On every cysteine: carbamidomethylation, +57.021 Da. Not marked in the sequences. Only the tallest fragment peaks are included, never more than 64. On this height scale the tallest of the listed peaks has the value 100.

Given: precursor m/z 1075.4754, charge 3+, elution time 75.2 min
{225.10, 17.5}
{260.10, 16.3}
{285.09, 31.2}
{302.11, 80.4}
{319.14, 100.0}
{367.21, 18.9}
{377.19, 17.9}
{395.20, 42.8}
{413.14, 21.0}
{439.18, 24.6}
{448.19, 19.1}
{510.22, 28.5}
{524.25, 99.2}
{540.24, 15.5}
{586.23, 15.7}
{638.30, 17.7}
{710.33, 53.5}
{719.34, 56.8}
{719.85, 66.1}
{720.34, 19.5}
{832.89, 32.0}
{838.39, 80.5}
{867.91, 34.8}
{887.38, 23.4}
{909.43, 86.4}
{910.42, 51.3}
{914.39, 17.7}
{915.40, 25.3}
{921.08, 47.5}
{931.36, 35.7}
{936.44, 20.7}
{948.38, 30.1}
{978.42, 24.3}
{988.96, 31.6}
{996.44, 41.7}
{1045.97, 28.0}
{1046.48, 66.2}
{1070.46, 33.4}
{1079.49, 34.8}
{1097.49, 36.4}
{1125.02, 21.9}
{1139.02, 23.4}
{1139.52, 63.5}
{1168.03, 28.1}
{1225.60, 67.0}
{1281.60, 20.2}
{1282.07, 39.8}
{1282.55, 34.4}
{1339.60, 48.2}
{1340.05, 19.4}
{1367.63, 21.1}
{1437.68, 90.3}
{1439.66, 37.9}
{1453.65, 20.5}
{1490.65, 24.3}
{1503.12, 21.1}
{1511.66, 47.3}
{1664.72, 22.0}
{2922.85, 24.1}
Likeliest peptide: AVSHEWQASTKPDPEAGANNWGGGNNTENW
Confidence: 99%
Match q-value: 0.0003
From protein: Small ribosomal subunit protein uS2 (RvY_17830-1, A0A1D1W3J7)
Taxon: Ramazzottius varieornatus
Identified fragments: {"225.10": "internal-SH", "302.11": "y(2)-NH3", "319.14": "y(2)", "367.21": "a(4)", "377.19": "b(4)-H2O", "395.20": "b(4)", "448.19": "y(3)", "510.22": "internal-PDPEA", "524.25": "b(5)", "710.33": "b(6)", "719.34": "b(13) 2+", "719.85": "b(13) 2+ iso1", "838.39": "b(7)", "867.91": "b(16) 2+", "909.43": "b(8)", "931.36": "y(9)-NH3", "948.38": "y(9)", "988.96": "b(19) 2+", "996.44": "b(9)", "1045.97": "b(20) 2+", "1046.48": "b(20) 2+ iso1", "1079.49": "b(10)-H2O", "1097.49": "b(10)", "1139.02": "b(21) 2+", "1225.60": "b(11)", "1281.60": "b(25) 2+", "1437.68": "b(13)", "1453.65": "b(28) 2+"}

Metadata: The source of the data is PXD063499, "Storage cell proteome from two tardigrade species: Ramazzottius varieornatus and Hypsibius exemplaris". Species in the dataset: Ramazzottius varieornatus and Hypsibius exemplaris. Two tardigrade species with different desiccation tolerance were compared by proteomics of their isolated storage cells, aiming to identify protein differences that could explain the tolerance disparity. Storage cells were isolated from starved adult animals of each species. Recorded for this sample: material: storage cells; treatment: starved 48 h. Proteolysis: trypsin. Precursors were fragmented using HCD; instrument: Orbitrap Exploris 480.